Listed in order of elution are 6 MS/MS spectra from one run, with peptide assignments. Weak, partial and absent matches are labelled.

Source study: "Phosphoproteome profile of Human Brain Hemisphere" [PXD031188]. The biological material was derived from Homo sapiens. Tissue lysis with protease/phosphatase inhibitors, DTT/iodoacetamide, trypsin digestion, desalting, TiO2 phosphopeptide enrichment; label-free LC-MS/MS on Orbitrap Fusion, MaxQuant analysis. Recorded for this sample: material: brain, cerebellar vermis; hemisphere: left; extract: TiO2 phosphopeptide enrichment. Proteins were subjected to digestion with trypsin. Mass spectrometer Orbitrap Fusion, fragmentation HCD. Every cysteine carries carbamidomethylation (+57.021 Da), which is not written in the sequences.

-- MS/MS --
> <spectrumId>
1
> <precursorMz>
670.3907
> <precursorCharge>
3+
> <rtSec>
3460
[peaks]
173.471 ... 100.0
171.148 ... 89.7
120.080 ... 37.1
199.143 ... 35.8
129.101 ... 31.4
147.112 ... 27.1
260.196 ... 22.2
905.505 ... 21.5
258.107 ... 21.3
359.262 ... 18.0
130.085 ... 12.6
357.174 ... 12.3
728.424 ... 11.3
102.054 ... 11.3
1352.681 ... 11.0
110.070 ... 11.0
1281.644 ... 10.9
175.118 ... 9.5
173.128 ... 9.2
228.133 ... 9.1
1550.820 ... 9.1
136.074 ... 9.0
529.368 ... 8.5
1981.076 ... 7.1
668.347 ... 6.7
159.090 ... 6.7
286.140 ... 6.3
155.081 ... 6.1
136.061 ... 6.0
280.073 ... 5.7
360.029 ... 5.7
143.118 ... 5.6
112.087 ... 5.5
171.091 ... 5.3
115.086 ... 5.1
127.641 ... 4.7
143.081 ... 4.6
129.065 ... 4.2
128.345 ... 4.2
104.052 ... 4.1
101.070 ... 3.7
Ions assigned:
101.070	imm Q
102.054	imm E
112.087	imm R-NH3
129.101	y1-H2O
130.085	y1-NH3
147.112	y1
171.148	a2
199.143	b2
228.133	internal VAG
258.107	internal AGE
260.196	y2
286.140	internal GEV
357.174	internal EVQ
359.262	y3
529.368	y5
905.505	y17++
1550.820	b15
Interpretation: VVAGEVQVQRLQGDAVVLK isolated at M+1
Confidence: high, 90%
Next best: none
Calculated mass: 2007.1477 Da

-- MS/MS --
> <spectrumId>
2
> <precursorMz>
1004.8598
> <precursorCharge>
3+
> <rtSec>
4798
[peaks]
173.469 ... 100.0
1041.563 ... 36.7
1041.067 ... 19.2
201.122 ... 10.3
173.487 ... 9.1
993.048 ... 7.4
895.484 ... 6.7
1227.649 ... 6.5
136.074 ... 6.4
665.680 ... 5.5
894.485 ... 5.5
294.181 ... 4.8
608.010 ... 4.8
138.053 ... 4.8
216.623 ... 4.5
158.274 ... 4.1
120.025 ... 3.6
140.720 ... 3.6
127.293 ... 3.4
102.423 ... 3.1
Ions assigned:
201.122	b2
894.485	y15++
1041.067	y18++
1041.563	y18++ isotope
Interpretation: SLLSSAENEPPVPLVSNWRPPQPINNR isolated at M+1
Confidence: very low, 15%
Next best: SLLSSAEN(deam)EPPVPLVSNWRPPQPINNR (very low, 10%); SLLSSAENEPPVPLVSNWRPPQPINN(deam)R (very low, 5%); GRTVTVWELISSEYFTAEQRQELLR isolated at M+1 (very low, 5%)

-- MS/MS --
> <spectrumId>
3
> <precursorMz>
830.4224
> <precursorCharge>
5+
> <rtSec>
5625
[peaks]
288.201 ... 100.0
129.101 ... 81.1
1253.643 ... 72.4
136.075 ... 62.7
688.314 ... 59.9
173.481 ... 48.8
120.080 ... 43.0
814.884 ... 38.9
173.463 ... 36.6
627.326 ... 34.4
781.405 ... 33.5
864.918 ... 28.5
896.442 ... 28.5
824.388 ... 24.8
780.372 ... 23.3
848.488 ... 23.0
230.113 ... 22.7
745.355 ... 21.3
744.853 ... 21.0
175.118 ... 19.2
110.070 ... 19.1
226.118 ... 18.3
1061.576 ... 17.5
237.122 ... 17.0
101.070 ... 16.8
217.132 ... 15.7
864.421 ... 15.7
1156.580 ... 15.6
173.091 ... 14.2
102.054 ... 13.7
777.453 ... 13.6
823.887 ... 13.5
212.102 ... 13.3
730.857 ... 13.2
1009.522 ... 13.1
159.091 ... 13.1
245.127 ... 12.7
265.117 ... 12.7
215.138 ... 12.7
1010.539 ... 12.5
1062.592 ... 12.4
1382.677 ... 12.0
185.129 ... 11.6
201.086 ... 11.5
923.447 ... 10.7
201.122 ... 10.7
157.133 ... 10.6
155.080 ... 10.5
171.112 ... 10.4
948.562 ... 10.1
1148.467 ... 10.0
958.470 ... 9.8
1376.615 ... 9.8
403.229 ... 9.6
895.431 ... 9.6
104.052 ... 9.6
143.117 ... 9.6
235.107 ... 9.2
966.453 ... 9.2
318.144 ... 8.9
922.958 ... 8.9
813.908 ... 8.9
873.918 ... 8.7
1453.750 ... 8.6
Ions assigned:
101.070	imm Q
102.054	imm E
110.070	imm H
120.080	imm F
136.075	imm Y
143.117	internal VA-CO
155.080	internal AT-H2O
157.133	internal IA-CO
171.112	internal VA
173.091	internal AT
175.118	y1
185.129	internal IA
201.086	internal AE
212.102	internal TQ-H2O
215.138	internal LT
217.132	internal PF-CO
230.113	internal TQ
235.107	internal YA
237.122	internal TY-CO
245.127	internal PF
265.117	internal TY
288.201	y2
403.229	y3
627.326	y10++
688.314	b11++
744.853	b12++
745.355	b12++ isotope
780.372	b13++
781.405	y6
814.884	b14-H2O++
823.887	b14++
824.388	b14++ isotope
864.421	b15-H2O++
864.918	b15-NH3++
896.442	y7
922.958	b16++
958.470	b17++
1009.522	y8
1156.580	y9
1253.643	y10
1382.677	y11
Interpretation: VKVENHYDFQDIASVVALTQTYATAEPFIDSKYDIR isolated at M+1
Confidence: high, 90%
Next best: none
Calculated mass: 4146.0586 Da

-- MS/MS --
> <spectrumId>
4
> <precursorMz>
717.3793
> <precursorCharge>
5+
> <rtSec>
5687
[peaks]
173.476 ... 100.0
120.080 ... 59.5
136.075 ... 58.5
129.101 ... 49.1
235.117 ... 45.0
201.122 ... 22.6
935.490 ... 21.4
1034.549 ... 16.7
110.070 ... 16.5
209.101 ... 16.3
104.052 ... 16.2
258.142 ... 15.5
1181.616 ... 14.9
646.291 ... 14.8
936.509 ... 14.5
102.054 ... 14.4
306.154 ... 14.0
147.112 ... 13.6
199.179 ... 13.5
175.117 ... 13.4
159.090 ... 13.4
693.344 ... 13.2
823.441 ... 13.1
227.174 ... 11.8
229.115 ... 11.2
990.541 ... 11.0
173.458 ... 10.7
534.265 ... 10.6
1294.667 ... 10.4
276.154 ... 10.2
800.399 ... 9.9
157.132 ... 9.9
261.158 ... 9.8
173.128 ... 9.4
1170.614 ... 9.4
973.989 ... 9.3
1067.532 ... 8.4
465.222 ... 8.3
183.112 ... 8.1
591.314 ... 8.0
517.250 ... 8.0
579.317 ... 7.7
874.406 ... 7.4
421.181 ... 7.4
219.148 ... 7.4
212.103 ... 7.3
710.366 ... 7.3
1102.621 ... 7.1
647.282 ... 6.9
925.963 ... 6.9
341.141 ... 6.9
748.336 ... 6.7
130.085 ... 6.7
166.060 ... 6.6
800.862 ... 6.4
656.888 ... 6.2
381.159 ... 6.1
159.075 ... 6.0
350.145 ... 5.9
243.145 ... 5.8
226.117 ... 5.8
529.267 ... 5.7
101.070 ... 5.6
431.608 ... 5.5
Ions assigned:
102.054	imm E
104.052	imm M
110.070	imm H
120.080	imm F
129.101	y1-H2O
130.085	y1-NH3
136.075	imm Y
147.112	y1
201.122	a2
229.115	b2
258.142	y2-H2O
276.154	y2
306.154	internal PHA
341.141	internal PNE
350.145	internal DPH
421.181	internal DPHA
517.250	internal PHAPN
534.265	b5
579.317	y5
591.314	y10++
646.291	internal PHAPNE
693.344	y6
874.406	b8
935.490	y8
1034.549	y9
1181.616	y10
Interpretation: IDPHAPNEMLYGRIGYIYALLFVNKNFGVEK isolated at M+1
Confidence: high, 90%
Next best: none
Calculated mass: 3580.8541 Da

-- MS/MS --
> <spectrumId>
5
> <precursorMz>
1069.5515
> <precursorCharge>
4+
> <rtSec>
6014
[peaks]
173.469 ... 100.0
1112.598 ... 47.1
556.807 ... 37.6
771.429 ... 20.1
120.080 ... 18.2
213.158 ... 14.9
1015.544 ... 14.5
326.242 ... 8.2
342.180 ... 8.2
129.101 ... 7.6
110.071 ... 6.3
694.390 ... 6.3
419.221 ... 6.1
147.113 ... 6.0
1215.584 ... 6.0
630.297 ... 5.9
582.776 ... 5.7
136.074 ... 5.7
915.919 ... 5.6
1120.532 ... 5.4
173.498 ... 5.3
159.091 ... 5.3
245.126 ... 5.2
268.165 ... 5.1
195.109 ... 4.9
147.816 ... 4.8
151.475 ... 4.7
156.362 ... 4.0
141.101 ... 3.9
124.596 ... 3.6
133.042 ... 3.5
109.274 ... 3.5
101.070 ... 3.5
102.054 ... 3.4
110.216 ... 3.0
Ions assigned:
101.070	imm Q
102.054	imm E
120.080	imm F
129.101	y1-H2O
133.042	imm C(cam)
147.113	y1
159.091	imm W
213.158	b2
245.126	internal PF
326.242	b3
342.180	internal PPF
419.221	y4
556.807	y11++
771.429	y8
1015.544	y10
1112.598	y11
Interpretation: VLLFQTQSPEEMQGWINKINCVAAVFSAPPFPAAIGSQK isolated at M+1
Confidence: low, 55%
Next best: none

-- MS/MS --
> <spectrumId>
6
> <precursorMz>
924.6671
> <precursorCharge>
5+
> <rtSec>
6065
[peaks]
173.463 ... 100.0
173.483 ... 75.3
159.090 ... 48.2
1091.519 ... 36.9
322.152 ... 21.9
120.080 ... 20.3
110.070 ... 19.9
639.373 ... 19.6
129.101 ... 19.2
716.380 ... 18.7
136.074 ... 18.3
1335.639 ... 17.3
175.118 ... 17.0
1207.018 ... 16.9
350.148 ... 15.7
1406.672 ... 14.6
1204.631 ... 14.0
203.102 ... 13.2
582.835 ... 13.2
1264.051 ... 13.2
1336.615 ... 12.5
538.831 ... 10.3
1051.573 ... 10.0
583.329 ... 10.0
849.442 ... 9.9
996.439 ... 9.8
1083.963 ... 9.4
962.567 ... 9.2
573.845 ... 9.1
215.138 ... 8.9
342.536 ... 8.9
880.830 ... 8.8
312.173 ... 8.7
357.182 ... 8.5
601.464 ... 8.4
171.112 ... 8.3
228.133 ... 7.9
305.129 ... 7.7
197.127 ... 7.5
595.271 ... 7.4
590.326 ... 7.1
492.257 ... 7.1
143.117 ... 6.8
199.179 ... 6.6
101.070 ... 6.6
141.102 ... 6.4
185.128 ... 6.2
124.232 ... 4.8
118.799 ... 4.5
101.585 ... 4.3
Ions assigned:
101.070	imm Q
110.070	imm H
120.080	imm F
136.074	imm Y
159.090	imm W
175.118	y1
203.102	b2
312.173	y2
582.835	b11++
639.373	b12++
716.380	y5
996.439	y23+++
1051.573	b10
1091.519	y8
1335.639	y10
1406.672	y11
Interpretation: TTPLEKNAPVLLALLGIWYINCFGCETHAMLPYDQYLHR isolated at M+1
Confidence: low, 45%
Next best: TTPLEKNAPVLLALLGIWYIN(deam)CFGCETHAMLPYDQYLHR (low, 45%)